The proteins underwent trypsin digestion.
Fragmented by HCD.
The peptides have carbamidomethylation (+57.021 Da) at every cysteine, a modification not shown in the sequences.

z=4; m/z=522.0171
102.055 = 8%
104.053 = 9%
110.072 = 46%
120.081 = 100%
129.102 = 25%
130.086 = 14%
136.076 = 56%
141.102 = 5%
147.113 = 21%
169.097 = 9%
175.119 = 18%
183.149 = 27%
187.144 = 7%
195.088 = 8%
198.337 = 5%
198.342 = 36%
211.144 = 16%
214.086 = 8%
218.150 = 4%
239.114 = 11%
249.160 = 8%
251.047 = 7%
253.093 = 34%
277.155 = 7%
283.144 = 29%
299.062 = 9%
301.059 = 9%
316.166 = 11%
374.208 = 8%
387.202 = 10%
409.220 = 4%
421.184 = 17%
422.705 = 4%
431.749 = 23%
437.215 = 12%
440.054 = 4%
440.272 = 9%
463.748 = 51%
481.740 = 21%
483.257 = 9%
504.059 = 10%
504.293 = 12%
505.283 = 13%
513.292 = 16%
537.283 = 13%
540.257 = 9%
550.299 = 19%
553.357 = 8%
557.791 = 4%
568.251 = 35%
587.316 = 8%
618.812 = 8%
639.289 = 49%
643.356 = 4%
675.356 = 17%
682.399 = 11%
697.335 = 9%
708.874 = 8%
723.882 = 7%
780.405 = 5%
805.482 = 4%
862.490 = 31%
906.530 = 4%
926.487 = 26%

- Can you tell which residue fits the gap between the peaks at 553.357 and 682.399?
  The residue mass of glutamate (E) is 129.043, which matches the gap of 129.042.

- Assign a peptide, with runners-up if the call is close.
  DHPAFAPLYFPM(+15.99)ELHRK, probability 99%

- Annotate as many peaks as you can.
  120.08 -> immonium F; 136.08 -> immonium Y; 463.75 -> y7^2+; 639.29 -> b6; 110.07 -> immonium H; 568.25 -> b5; 253.09 -> b2; 862.49 -> y7-64; 183.15 -> internal PL-28; 926.49 -> y7; 129.10 -> y1-18; 431.75 -> y7-64^2+; 147.11 -> y1; 421.18 -> b4; 675.36 -> y10^2+; 211.14 -> internal PL; 130.09 -> y1-17; 537.28 -> y8^2+; 505.28 -> y8-64^2+; 316.17 -> internal PAF; 682.40 -> y5; 387.20 -> internal PAFA; 169.10 -> internal PA; 440.27 -> y3; 540.26 -> a5; 104.05 -> immonium M; 102.06 -> immonium E; 249.16 -> internal LY-28; 618.81 -> y9^2+; 374.21 -> internal PLY; 553.36 -> y4; 723.88 -> y11^2+; 277.16 -> internal LY; 141.10 -> internal PA-28; 643.36 -> y10-64^2+

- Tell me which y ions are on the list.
  y1, y3, y4, y5, y7, y8, y9, y10 and y11.

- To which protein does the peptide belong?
  Heme oxygenase 2 (HMOX2, P30519), residues 90 to 106.

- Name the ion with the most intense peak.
  That peak, m/z 120.081, is immonium F: the immonium ion of phenylalanine.